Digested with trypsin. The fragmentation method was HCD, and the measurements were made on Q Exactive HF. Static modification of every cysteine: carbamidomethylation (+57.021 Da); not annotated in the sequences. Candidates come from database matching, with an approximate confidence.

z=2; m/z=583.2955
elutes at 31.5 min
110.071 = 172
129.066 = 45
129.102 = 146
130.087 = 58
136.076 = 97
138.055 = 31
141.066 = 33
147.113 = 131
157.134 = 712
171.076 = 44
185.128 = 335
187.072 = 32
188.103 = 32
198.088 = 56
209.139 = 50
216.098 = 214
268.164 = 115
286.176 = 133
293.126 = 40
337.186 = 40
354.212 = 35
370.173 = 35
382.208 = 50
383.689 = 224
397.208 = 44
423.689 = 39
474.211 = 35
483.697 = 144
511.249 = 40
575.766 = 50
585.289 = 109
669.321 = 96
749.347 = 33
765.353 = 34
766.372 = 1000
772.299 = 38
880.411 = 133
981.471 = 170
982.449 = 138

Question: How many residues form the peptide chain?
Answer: A total of 11 residues.

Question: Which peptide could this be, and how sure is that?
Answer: AITNPGTNSYK, very high

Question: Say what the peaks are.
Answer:
766.372	y7
157.134	a2
185.128	b2
383.689	y7++
216.098	internal TN
981.471	y9
129.102	y1-H2O
286.176	b3
880.411	y8
147.113	y1
268.164	b3-H2O
136.076	imm(Y)
669.321	y6
130.087	y1-NH3
198.088	internal TN-H2O
382.208	b4-H2O
397.208	y3
511.249	y4
370.173	internal TNPG
749.347	y7-NH3
188.103	internal TN-CO

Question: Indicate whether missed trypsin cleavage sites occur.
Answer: Zero.